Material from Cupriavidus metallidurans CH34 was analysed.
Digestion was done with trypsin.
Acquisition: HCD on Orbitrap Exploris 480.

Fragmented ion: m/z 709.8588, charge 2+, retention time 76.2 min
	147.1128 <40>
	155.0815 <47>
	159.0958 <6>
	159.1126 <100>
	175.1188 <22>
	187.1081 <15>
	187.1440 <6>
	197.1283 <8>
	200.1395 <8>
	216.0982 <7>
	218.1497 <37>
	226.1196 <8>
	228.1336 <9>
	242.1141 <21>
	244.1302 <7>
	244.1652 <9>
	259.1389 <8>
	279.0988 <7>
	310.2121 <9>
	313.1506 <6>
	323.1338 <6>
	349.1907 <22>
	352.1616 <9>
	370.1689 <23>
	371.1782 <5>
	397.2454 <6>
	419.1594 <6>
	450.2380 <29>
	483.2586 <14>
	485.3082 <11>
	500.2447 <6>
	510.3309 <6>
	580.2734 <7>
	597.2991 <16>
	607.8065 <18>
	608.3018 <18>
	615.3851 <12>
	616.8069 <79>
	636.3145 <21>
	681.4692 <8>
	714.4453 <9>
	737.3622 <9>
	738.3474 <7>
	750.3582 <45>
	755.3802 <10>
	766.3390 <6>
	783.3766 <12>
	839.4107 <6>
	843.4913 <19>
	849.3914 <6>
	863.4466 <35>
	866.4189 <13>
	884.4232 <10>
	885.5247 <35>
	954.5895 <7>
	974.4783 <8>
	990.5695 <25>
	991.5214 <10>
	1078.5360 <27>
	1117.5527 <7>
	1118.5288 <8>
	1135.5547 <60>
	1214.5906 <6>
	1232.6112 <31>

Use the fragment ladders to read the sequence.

With a charge of 2+, the precursor at m/z 709.8588 amounts to 1417.703 Da as a neutral molecule.

Stepping through the y ions from the C-terminus, beginning from water plus a proton (19.018):
y1 147.1128: +128.0950 = K
y2 218.1497: +71.0369 = A
y3 349.1907: +131.0410 = M
y4 450.2380: +101.0473 = T
y5 636.3145: +186.0765 = W
y6 750.3582: +114.0437 = N
y7 863.4466: +113.0884 = L/I
y9 1078.5360: +215.0894 = a mass that would fit N + T, or Q + S
y10 1135.5547: +57.0187 = G
y11 1232.6112: +97.0565 = P
From the end of the y ladder to the whole peptide (MH+): 186.10 = a mass that would fit W, or S + V

From these steps alone: [gap 186.10]PG[gap 215.0894]LNWTMAK. L is written for L/I.

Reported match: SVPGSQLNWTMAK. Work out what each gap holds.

SV accounts for the 186.10 gap (calc. 186.100).
SQ accounts for the 215.0894 gap (calc. 215.091).
Calculated mass 1417.702 Da; observed 1417.703 Da.

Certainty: secure, 99%
Peak labels: 147.1128 [y1], 155.0815 [internal PG], 159.1126 [a2], 187.1081 [b2], 197.1283 [internal VP], 200.1395 [y2-H2O], 216.0982 [internal SQ], 218.1497 [y2], 228.1336 [internal LN], 242.1141 [internal PGS], 349.1907 [y3], 370.1689 [internal PGSQ], 450.2380 [y4], 483.2586 [internal PGSQL], 597.2991 [internal PGSQLN], 607.8065 [y11-H2O++], 608.3018 [y11-NH3++], 616.8069 [y11++], 636.3145 [y5], 750.3582 [y6], 863.4466 [y7], 974.4783 [y8-NH3], 1078.5360 [y9], 1117.5527 [y10-H2O], 1118.5288 [y10-NH3], 1135.5547 [y10], 1214.5906 [y11-H2O], 1232.6112 [y11]